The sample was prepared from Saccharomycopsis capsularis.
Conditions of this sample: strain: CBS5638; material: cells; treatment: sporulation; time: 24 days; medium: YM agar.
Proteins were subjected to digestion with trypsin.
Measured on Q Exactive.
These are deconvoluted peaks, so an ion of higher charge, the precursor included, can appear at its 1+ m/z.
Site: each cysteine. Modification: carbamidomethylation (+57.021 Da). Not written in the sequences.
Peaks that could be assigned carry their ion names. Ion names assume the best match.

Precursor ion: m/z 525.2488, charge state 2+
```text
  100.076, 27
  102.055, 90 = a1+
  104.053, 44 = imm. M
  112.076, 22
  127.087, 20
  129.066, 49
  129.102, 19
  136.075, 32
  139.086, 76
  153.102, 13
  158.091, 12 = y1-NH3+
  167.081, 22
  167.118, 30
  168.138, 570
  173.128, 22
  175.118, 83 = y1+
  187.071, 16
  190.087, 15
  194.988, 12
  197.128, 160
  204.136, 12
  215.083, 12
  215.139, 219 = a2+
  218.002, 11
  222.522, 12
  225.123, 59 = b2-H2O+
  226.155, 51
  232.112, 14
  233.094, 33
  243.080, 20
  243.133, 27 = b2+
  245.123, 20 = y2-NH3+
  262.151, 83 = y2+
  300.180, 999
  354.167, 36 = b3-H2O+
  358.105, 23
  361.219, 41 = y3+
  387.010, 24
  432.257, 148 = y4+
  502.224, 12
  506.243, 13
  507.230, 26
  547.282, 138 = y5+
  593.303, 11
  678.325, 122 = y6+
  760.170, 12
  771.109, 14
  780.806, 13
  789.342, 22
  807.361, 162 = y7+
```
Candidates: {"EIEMDAVSR": "99%"}
Mods: none | Calculated mass: 1048.4859 Da | Share of listed intensity explained: 34% | Bonds covered: 7 of 8 | Source protein: Pyrimidine-specific carbamoyl phosphate synthase-aspartate carbamoyl transferase (DASC09_030610, A0AAV5QM84) | Observed mass: 1048.483 Da